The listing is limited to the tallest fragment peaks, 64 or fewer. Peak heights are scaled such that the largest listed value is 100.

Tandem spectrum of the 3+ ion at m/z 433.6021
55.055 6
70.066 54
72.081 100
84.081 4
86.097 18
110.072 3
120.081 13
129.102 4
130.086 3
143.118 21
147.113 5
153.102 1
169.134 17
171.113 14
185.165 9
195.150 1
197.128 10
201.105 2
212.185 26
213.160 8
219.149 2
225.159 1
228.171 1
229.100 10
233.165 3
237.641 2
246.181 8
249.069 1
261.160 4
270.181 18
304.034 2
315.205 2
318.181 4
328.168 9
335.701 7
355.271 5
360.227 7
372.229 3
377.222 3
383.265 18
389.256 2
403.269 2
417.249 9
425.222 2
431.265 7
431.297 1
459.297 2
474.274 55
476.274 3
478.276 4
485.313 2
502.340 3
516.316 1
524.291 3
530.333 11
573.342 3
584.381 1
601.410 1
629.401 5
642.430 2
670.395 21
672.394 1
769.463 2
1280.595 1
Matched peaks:
y1 147.113
y2 246.181
y3 377.222
y4 474.274
y4 2+ 237.641
y5 573.342
y6 670.395
y6 2+ 335.701
y7 769.463
b2 171.113
b3 270.181
b4 383.265
b5 530.333
b6 629.401
y1-H2O 129.102
y1-NH3 130.086
y2-H2O 228.171
b2-H2O 153.102
a2 143.118
a4 355.271
a5 502.340
a6 601.410
internal VP-CO 169.134
internal VI-CO 185.165
internal VP 197.128
internal PM-CO 201.105
internal VI 213.160
internal PM 229.100
internal IF-CO 233.165
internal IF 261.160
internal VPM 328.168
internal VIF 360.227
internal PVPM 425.222
internal VVIF 459.297
internal PVPMV 524.291
imm P 70.066
imm V 72.081
imm K-NH3 84.081
imm L/I 86.097
imm F 120.081
Leading candidate: AVVIFVPVPMVK (confident)
PTMs: none | Monoisotopic mass: 1297.7832 Da | Error: +1.0 ppm | Matched intensity: 85% | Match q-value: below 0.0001 | Protein's organism: Cryptococcus neoformans

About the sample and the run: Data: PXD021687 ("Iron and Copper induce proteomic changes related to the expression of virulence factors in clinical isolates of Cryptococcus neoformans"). organism=Cryptococcus neoformans VNI. Sample details: strain: clinical isolate 2807 (VNI); material: cytoplasmic protein extract of yeast cells; medium: minimal medium. For digestion, trypsin was used. Data were collected on Q Exactive HF.